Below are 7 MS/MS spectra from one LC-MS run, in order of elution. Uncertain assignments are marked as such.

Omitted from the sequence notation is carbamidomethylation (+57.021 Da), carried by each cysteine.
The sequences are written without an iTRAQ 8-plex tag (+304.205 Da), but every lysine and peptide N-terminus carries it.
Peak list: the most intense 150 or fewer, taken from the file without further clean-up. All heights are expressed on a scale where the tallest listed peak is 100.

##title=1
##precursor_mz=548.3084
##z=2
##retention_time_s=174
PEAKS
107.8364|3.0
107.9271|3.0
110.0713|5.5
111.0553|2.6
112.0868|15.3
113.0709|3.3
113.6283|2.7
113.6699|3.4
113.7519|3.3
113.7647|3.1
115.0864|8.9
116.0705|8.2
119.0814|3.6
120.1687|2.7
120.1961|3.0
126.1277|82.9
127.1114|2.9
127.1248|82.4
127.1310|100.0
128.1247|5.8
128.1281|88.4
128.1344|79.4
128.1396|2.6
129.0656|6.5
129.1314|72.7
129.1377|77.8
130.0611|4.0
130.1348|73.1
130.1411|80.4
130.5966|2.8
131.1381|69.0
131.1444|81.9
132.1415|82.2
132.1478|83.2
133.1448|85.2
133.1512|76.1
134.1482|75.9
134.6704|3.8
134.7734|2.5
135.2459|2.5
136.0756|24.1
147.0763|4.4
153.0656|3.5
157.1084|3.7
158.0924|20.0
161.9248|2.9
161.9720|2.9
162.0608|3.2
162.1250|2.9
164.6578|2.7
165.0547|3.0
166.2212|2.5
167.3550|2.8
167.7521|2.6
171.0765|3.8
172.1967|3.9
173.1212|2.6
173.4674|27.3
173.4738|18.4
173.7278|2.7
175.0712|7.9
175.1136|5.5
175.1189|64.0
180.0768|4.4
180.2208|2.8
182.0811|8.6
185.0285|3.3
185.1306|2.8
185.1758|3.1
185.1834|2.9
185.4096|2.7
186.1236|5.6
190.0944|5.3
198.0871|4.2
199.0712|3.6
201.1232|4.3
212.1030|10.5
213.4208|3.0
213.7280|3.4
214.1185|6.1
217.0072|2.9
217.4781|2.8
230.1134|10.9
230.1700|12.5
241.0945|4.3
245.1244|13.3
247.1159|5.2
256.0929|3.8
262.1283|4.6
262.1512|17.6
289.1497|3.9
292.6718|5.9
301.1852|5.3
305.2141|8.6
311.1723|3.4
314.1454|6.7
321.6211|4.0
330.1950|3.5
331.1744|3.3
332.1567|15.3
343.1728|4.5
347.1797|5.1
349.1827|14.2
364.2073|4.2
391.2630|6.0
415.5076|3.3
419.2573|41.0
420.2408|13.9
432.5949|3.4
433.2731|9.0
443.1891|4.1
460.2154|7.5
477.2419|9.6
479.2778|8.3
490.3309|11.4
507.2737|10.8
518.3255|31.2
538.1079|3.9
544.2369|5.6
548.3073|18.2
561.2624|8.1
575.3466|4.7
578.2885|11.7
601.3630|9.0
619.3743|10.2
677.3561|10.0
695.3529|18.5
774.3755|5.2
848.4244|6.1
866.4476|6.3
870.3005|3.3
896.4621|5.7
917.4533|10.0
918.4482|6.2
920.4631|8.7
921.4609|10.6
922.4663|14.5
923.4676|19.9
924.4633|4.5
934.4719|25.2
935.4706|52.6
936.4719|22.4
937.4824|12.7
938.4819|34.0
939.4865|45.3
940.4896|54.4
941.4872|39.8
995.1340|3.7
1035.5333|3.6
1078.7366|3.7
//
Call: NVTQSSR 0.95
Modifications: only the fixed ones
Monoisotopic mass: 1094.5987 Da
Mass error: +3.2 ppm
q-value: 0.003
Organism: Saccharomyces cerevisiae
Measured neutral mass: 1094.602 Da
Assigned peaks: 112.0868 Imm-R-NH3, 157.1084 y1-H2O, 158.0924 y1-NH3, 175.1189 y1, 245.1244 y2-NH3, 262.1512 y2, 305.2141 whole tag, 331.1744 y3-H2O, 332.1567 y3-NH3, 349.1827 y3, 391.2630 a1, 419.2573 b1, 460.2154 y4-NH3, 477.2419 y4, 490.3309 a2, 518.3255 b2, 548.3073 parent++, 561.2624 y5-NH3, 578.2885 y5, 601.3630 b3-H2O, 619.3743 b3, 677.3561 y6

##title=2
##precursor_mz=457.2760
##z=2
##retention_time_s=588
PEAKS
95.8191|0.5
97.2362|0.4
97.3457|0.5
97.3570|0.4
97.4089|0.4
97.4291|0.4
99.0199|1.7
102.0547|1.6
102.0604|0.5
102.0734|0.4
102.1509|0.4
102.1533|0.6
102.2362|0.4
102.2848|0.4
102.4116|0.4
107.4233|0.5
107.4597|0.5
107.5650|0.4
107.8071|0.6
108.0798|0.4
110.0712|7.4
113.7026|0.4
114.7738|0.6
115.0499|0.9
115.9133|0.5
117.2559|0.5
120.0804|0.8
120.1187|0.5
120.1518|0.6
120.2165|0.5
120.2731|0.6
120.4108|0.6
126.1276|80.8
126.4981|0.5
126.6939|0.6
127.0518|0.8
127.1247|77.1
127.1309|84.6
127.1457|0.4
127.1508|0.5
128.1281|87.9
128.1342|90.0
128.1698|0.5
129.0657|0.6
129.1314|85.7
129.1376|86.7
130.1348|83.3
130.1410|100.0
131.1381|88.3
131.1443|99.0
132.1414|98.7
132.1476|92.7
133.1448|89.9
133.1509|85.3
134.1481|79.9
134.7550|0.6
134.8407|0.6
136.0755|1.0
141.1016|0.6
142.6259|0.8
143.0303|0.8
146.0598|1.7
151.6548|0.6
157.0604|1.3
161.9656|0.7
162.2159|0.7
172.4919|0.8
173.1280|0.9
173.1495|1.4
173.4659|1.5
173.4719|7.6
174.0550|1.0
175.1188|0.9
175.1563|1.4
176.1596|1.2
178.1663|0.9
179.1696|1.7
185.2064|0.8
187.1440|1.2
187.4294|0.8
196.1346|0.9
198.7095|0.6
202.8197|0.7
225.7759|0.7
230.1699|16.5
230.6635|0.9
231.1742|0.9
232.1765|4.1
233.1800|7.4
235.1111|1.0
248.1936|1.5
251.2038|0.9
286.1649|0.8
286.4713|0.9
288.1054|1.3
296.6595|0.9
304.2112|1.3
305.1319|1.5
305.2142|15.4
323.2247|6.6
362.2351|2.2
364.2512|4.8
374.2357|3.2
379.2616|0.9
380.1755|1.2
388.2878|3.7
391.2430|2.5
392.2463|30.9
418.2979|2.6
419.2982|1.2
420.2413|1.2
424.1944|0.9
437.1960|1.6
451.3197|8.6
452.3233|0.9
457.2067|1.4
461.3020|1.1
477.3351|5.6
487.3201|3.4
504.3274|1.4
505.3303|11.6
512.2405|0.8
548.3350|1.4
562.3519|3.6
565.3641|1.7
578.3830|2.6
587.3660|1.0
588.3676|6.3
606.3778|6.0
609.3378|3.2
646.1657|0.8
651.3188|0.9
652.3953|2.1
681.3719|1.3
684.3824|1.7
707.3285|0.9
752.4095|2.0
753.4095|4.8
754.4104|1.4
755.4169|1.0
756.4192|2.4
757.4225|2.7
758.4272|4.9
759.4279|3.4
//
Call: no peptide assigned
Measured neutral mass: 912.537 Da

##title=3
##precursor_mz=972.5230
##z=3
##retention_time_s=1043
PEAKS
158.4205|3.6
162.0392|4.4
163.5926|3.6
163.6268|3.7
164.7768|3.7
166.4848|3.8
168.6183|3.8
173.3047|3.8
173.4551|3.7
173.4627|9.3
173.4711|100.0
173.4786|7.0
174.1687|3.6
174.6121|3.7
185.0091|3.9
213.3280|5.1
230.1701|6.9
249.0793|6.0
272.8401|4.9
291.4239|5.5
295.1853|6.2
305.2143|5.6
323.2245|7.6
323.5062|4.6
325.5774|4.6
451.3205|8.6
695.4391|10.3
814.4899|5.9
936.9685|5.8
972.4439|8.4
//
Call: unknown
Measured neutral mass: 2914.547 Da

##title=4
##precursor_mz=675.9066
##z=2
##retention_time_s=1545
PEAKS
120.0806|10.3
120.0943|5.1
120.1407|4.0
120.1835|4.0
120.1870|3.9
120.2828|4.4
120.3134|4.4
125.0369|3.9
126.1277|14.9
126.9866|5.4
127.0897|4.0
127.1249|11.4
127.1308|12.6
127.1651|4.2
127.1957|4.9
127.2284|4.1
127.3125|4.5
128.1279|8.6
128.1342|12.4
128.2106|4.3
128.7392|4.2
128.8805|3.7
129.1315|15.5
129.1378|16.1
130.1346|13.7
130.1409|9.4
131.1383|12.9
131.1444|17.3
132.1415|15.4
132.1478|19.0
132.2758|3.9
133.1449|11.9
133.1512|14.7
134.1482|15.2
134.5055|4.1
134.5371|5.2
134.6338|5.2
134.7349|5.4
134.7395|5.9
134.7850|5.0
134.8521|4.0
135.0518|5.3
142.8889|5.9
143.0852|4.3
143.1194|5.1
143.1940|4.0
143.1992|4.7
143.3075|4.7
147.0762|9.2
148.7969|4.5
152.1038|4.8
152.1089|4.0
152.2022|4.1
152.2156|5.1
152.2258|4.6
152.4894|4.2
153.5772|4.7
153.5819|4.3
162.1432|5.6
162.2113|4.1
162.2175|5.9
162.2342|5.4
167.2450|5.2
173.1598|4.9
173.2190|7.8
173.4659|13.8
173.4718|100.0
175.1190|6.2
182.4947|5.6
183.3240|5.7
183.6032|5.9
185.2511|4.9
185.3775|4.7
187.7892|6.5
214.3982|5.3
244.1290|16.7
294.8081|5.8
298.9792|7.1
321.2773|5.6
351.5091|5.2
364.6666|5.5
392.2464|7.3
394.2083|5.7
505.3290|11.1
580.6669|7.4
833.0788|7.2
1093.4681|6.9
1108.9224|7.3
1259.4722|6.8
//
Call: no peptide assigned
Measured neutral mass: 1349.799 Da

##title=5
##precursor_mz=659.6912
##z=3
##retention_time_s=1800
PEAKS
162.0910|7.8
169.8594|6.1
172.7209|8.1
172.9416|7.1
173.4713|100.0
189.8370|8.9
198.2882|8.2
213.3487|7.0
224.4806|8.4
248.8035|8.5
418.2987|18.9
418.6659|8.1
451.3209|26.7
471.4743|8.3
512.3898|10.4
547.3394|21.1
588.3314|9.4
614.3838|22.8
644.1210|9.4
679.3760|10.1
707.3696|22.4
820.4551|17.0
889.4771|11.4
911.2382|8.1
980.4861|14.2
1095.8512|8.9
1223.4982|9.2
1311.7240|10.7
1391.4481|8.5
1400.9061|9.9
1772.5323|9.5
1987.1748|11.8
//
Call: LECLCVFHYK 0.98
Modifications: only the fixed ones
Monoisotopic mass: 1976.0473 Da
Mass error: +2.2 ppm
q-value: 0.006
Organism: Saccharomyces cerevisiae
Measured neutral mass: 1976.052 Da
Assigned peaks: 418.2987 b1, 451.3209 y1, 547.3394 b2, 614.3838 y2, 679.3760 a3, 707.3696 b3, 820.4551 b4, 980.4861 b5

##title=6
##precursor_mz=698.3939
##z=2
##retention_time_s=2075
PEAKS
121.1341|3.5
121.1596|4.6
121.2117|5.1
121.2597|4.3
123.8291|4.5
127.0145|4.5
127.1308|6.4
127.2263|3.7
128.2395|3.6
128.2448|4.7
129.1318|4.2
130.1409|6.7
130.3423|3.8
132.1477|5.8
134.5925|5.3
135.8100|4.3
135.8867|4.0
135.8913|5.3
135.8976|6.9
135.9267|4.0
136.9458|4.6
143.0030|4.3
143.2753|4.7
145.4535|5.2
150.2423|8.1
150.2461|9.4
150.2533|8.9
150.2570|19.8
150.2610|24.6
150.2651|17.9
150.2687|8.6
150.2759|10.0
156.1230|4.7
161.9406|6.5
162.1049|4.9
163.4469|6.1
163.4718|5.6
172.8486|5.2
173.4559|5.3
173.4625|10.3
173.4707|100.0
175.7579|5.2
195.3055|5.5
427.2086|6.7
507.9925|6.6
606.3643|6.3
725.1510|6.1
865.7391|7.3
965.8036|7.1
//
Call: no confident match
Measured neutral mass: 1394.773 Da

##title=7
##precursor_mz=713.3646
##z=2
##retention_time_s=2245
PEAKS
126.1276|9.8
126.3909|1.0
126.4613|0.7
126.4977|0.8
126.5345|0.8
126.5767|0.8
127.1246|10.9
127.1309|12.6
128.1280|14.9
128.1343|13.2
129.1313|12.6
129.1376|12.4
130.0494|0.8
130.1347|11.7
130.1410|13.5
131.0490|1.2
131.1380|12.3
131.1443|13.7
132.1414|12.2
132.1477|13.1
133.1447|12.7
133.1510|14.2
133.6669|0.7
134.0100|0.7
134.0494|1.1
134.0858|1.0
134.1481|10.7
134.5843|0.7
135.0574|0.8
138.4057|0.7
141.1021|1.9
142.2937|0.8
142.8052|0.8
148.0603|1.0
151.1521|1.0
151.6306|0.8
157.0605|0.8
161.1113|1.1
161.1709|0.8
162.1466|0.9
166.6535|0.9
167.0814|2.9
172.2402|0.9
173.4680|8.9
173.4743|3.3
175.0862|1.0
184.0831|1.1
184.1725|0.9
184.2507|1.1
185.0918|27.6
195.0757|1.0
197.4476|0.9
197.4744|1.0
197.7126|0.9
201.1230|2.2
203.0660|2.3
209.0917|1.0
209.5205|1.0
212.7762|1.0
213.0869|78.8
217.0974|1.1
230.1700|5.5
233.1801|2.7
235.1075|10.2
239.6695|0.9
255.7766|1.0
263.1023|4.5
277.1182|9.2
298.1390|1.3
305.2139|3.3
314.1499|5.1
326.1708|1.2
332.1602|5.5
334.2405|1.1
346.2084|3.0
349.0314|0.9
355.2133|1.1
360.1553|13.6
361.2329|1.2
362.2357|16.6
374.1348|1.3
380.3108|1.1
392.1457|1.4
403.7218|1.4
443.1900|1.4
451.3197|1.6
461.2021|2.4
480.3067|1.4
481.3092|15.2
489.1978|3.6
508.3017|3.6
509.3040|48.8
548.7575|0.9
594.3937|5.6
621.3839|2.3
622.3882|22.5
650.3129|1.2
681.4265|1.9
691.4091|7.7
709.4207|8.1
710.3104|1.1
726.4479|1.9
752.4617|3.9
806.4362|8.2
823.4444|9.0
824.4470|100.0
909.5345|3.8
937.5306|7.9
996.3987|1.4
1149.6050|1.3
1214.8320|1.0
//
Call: none found
Measured neutral mass: 1424.715 Da

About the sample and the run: This sample is of Saccharomyces cerevisiae origin. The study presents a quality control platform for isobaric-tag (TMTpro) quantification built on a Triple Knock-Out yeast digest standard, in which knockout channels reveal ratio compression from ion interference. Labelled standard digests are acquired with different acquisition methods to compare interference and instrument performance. Yeast digests labelled with TMTpro following the SL-TMT protocol; analysed on Orbitrap Fusion/Fusion Lumos by real-time search SPS-MS3 or high-resolution MS2. The digestion used trypsin. Peptides were fragmented with HCD.